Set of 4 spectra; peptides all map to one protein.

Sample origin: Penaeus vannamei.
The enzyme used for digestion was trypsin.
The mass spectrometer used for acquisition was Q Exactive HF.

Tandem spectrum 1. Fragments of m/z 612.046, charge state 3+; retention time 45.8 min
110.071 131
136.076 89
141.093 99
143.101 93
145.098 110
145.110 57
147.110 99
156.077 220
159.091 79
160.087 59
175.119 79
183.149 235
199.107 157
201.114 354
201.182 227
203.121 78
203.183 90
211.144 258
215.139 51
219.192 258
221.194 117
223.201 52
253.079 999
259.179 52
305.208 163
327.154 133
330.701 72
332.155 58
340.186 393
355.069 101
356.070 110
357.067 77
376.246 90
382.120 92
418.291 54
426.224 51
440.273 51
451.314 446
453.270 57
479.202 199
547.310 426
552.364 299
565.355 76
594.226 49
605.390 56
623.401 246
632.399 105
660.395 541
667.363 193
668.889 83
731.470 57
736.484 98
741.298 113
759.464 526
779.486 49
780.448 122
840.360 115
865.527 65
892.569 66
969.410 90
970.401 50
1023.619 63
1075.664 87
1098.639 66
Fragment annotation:
b4 660.395
b5 759.464
y1 451.314
b3 547.310
internal-PLE 340.186
y2 552.364
y3 623.401
a4 632.399
y4 736.484
b1 376.246
y7 1075.664
b8 1098.639
y5 865.527
a5 731.470
internal-PLEI 453.270
y3-H2O 605.390
First choice: [+304.2054]-AGNLVPLEIATK[+304.2054]
Confidence: near certain

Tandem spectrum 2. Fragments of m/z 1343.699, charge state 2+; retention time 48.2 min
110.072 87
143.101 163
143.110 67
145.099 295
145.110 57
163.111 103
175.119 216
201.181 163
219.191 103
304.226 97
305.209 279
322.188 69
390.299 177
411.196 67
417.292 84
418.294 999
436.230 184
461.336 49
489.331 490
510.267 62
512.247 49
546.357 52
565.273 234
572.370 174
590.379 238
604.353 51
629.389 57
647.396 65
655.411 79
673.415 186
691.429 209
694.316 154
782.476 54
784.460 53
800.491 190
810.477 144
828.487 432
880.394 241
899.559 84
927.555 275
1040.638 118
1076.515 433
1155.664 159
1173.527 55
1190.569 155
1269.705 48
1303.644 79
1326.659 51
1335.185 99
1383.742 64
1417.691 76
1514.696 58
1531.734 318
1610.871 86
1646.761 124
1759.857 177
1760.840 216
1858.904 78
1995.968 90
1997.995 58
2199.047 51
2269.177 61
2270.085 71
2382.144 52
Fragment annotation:
b1 418.294
b2 489.331
y8 1076.515
b5 828.487
y12 1531.734
b6 927.555
y6 880.394
b3 590.379
y4 565.273
y1 175.119
b4 691.429
a5 800.491
b4-H2O 673.415
y3 436.230
a1 390.299
y14 1759.857
b3-H2O 572.370
b8 1155.664
y9 1190.569
y5 694.316
b5-H2O 810.477
y13 1646.761
b7 1040.638
p-NH3^2 1335.185
y16 1995.968
imm H 110.072
b12 1610.871
a6 899.559
y10 1303.644
y15 1858.904
y11 1417.691
y2 322.188
internal-ATTH 411.196
b10 1383.742
y12-NH3 1514.696
y9-NH3 1173.527
internal-PVWE 512.247
a2 461.336
b9 1269.705
First choice: [+304.2054]-IATTHVIDNNLNPVWEENFR
Confidence: near certain

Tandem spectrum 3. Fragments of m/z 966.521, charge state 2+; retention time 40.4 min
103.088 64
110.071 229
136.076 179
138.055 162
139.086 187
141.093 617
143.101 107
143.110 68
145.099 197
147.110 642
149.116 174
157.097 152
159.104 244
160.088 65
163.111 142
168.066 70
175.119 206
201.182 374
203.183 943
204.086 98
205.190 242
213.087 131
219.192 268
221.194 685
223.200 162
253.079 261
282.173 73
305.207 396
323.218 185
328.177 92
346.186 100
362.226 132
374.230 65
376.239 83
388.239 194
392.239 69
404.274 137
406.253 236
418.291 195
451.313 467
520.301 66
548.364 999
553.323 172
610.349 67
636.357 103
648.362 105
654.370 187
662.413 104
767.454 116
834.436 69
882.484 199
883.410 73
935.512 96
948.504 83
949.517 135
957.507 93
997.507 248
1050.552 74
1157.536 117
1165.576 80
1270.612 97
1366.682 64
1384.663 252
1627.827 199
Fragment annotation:
y2 548.364
y1 451.313
b9 1384.663
b6 997.507
b1 406.253
b5 882.484
b3 654.370
b2 553.323
b7 1157.536
b4 767.454
y3 662.413
b3-H2O 636.357
b8 1270.612
y5 935.512
p-H2O^2 957.507
y7 1165.576
y6 1050.552
First choice: [+304.2054]-TFTIDDC[+57.0215]LNPK[+304.2054]
Confidence: near certain

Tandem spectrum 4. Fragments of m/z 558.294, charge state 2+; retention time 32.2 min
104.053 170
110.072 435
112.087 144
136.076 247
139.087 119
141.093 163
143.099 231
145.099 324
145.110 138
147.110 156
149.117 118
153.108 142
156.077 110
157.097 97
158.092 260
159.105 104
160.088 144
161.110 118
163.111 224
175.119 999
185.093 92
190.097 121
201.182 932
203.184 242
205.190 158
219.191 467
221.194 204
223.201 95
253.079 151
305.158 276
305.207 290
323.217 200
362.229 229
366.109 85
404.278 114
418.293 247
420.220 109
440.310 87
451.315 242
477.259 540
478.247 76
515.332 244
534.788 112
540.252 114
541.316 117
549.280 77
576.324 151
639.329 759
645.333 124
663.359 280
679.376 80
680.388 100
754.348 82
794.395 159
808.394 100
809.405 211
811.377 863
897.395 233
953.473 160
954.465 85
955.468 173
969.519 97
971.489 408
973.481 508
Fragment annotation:
y1 175.119
y5 639.329
b2 477.259
b4 663.359
y2-NH3 305.158
y1-NH3 158.092
b1 362.229
imm M 104.053
b5 794.395
b3 576.324
imm R-NH3 112.087
b4-H2O 645.333
y4 540.252
y6 754.348
p-H2O^2 549.280
First choice: [+304.2054]-GDVSMFR
Confidence: near certain

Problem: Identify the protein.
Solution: phospholipase D (C7M84_008512, A0A3R7PIK3).

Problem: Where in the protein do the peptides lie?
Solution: TFTIDDCLNPK (53-63), IATTHVIDNNLNPVWEENFR (231-250), AGNLVPLEIATK (683-694), GDVSMFR (849-855).

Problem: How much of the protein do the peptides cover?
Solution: 5% coverage, from 50 of 948 residues.